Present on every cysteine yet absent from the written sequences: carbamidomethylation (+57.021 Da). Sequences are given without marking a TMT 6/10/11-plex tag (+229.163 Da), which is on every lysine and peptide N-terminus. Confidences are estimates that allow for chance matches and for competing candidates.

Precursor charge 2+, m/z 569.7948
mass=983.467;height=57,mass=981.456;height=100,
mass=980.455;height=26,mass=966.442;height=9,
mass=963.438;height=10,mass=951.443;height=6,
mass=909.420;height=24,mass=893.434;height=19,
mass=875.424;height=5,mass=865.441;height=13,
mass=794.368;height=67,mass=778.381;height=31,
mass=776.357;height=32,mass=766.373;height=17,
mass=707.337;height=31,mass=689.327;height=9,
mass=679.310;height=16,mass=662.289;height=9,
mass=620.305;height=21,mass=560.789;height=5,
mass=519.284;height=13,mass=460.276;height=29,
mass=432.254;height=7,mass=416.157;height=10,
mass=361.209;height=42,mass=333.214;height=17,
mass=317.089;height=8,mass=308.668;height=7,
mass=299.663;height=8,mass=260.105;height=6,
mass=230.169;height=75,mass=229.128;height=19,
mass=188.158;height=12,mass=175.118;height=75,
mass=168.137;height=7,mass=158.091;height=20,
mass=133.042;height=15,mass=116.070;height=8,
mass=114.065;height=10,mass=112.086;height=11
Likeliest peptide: MVCSSVAR
Posterior probability: 99%
Elemental formula: C43[13C]4H84N13[15N]O14S2; Calculated monoisotopic mass: 1137.5837 Da; Intensity explained: 67%; Bonds covered: 7 of 7; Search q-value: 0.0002
Ions assigned: 112.086 -> immonium R-17, 133.042 -> immonium C(cam), 158.091 -> y(1)-17, 175.118 -> y(1), 229.128 -> y(2)-17, 230.169 -> whole tag, 260.105 -> internal VC, 333.214 -> a(1), 361.209 -> b(1), 432.254 -> y(4), 460.276 -> b(2), 519.284 -> y(5), 560.789 -> p-18^2+, 620.305 -> b(3), 662.289 -> y(6)-17, 679.310 -> y(6), 689.327 -> b(4)-18, 707.337 -> b(4), 766.373 -> a(5), 776.357 -> b(5)-18, 778.381 -> y(7), 794.368 -> b(5), 865.441 -> a(6), 875.424 -> b(6)-18, 893.434 -> b(6)

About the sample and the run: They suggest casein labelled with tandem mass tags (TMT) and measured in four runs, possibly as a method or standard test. The digest was prepared with trypsin. The technique used to fragment the peptides was HCD.